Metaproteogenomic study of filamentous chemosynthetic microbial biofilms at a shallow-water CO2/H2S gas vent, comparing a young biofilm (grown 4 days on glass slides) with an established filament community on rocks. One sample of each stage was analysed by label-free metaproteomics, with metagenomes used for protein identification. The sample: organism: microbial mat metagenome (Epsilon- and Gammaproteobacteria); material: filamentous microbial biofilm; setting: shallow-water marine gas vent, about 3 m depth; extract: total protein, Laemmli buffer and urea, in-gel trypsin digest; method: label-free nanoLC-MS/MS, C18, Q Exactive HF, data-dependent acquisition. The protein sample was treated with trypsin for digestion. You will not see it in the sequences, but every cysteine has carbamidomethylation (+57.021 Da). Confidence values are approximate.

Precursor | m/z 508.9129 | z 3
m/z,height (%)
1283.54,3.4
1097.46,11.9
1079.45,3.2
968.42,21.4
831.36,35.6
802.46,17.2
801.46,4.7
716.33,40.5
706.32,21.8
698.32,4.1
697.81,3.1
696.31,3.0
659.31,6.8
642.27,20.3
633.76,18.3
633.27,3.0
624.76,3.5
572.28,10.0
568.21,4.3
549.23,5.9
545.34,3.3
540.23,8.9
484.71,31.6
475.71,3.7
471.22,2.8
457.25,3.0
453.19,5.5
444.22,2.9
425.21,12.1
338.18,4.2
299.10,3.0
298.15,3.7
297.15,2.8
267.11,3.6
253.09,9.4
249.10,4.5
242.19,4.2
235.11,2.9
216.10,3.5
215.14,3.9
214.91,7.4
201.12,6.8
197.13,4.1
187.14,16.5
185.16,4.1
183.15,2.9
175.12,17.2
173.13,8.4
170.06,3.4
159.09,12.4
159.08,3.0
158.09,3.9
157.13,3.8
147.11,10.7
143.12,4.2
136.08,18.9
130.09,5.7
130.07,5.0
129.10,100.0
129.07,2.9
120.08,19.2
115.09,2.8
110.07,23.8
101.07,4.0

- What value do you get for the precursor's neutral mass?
  It comes to 1523.717 Da, via (m/z − 1.00728) × 3.

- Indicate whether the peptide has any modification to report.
  No modifications to list.

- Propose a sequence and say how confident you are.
  IKWEHDGSFSYR [near certain, 99%]

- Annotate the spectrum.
  110.07 [immonium H] | 120.08 [immonium F] | 136.08 [immonium Y] | 158.09 [y1-NH3] | 159.09 [immonium W] | 175.12 [y1] | 235.11 [int. SF] | 242.19 [b2] | 249.10 [int. EH-H2O] | 253.09 [int. HD] | 267.11 [int. EH] | 338.18 [y2] | 425.21 [y3] | 444.22 [int. KWE] | 453.19 [int. WEH] | 471.22 [y11 3+] | 475.71 [y8-H2O 2+] | 484.71 [y8 2+] | 540.23 [y9-H2O 2+] | 549.23 [y9 2+] | 568.21 [int. WEHD] | 572.28 [y4] | 633.27 [y10-H2O 2+] | 633.76 [y10-NH3 2+] | 642.27 [y10 2+] | 659.31 [y5] | 697.81 [y11-NH3 2+] | 698.32 [y6-H2O] | 706.32 [y11 2+] | 716.33 [y6] | 831.36 [y7] | 968.42 [y8] | 1079.45 [y9-H2O] | 1097.46 [y9] | 1283.54 [y10]